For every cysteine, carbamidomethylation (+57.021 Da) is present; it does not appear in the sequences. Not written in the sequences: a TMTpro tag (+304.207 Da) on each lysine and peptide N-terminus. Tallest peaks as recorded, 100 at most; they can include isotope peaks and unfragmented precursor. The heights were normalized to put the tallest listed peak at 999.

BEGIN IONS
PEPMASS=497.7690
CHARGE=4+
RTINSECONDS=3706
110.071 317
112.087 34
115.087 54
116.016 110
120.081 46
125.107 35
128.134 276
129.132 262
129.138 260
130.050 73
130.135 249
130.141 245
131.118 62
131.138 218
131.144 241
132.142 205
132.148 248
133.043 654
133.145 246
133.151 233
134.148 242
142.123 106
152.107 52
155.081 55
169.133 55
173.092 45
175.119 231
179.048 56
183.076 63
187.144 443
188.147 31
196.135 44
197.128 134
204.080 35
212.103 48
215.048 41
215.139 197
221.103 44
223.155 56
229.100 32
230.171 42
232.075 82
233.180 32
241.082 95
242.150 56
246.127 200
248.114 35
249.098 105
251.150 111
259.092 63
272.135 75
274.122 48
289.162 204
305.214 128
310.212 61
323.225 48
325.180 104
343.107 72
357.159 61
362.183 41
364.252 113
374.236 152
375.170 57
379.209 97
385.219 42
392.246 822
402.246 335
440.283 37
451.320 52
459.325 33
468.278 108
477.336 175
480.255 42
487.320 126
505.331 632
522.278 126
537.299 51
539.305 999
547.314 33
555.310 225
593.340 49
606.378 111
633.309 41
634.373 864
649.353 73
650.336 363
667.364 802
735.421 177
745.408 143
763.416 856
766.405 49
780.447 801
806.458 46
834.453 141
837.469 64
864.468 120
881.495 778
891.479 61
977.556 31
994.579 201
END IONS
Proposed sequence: SIEEACLTLQHLNR
Confidence: 99%
Elemental formula: C78[13C]7H143N23[15N]2O27S
Precursor error: -0.6 ppm
Intensity explained: 85%
Bonds covered: 13 of 13
Precursor neutral mass: 1987.047 Da
Residues whose order the peaks leave open: none
Ion assignments: 539.31 y4; 634.37 b3; 763.42 b4; 392.25 b1; 667.36 y5; 780.45 y6; 881.50 y7; 133.04 C(cam) immonium; 505.33 b2; 187.14 internal-LT-CO; 650.34 y5-NH3; 402.25 y3; 110.07 H immonium; 128.13 reporter; 129.13 reporter; 129.14 reporter; 130.14 reporter; 132.15 reporter; 133.15 reporter; 130.14 reporter; 134.15 reporter; 131.14 reporter; 133.15 reporter; 175.12 y1; 131.14 reporter; 132.14 reporter; 289.16 y2; 994.58 y8; 246.13 internal-CL-CO; 215.14 internal-LT; 735.42 a4; 477.34 a2; 745.41 b4-H2O; 834.45 b5; 197.13 internal-LT-H2O; 305.21 intact tag; 487.32 b2-H2O; 522.28 y4-NH3; 864.47 y7-NH3; 364.25 a1; 251.15 internal-HL; 606.38 a3; 379.21 internal-LQH; 241.08 internal-EE-H2O; 232.08 internal-AC; 272.14 y2-NH3; 259.09 internal-EE; 357.16 internal-CLT-H2O; 375.17 internal-CLT; 242.15 internal-LQ; 223.16 internal-HL-CO; 274.12 internal-CL; 806.46 a5; 480.26 internal-TLQH; 385.22 y3-NH3; 204.08 internal-AC-CO; 112.09 R-NH3 immonium; 977.56 y8-NH3; 188.15 internal-LT-CO M+1

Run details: The biological source of the sample is Rattus norvegicus. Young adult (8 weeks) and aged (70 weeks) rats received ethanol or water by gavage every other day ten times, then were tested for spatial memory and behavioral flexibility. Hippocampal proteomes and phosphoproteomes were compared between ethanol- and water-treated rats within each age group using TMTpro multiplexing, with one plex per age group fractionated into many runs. Sample details: material: hippocampus; time: aged (70 weeks old at start); tmt mix: ethanol gavage and water gavage rats; fraction: 1. For digestion, trypsin was used. Instrument = Q Exactive HF.